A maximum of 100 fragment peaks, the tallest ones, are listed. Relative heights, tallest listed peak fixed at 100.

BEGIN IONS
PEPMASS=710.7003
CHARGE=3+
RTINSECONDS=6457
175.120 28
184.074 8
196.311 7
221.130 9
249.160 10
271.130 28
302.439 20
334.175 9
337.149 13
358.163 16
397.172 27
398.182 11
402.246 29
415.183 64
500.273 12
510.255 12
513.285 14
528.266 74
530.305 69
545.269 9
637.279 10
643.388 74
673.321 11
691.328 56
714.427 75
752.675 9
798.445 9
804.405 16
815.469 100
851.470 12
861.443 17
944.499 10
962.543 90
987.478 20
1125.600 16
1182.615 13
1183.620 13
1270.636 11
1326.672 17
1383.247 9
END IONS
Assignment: [+42.0106]-IDSGLYLGSGYFTAIQNLR [90%]
Formula: C97H148N24O30
Error: -0.1 ppm
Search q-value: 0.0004
Source protein: Lactotransferrin (LTF, P02788)
Residues: 333-351
Taxon: Homo sapiens
Neutral mass: 2129.079 Da
Order not shown by the fragments: I1-D2, N17-L18
Interpreted peaks: 175.120 -> y1, 402.246 -> y3, 530.305 -> y4, 643.388 -> y5, 714.427 -> y6, 815.469 -> y7, 962.543 -> y8, 1125.600 -> y9, 1182.615 -> y10, 1326.672 -> y12, 271.130 -> b2, 358.163 -> b3, 415.183 -> b4, 528.266 -> b5, 691.328 -> b6, 804.405 -> b7, 861.443 -> b8, 513.285 -> y4-NH3, 798.445 -> y7-NH3, 397.172 -> b4-H2O, 510.255 -> b5-H2O, 673.321 -> b6-H2O, 987.478 -> b10-H2O, 500.273 -> a5, 334.175 -> int GLY, 1183.620 -> y10 M+1

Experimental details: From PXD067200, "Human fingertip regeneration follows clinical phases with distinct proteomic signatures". Biological source: Homo sapiens. Wound fluid proteins separated by gel; gel regions excised, reduced, alkylated, in-gel trypsin digested; retention time peptide standards spiked; nano-LC with trap column, 90 min gradient; Q Exactive HF data-dependent acquisition, label-free. Experimental condition: material: wound fluid; clinical group: fingertip amputation wound; treatment: silicone finger cap. Enzyme used for proteolysis: trypsin. MS instrument: Q Exactive HF.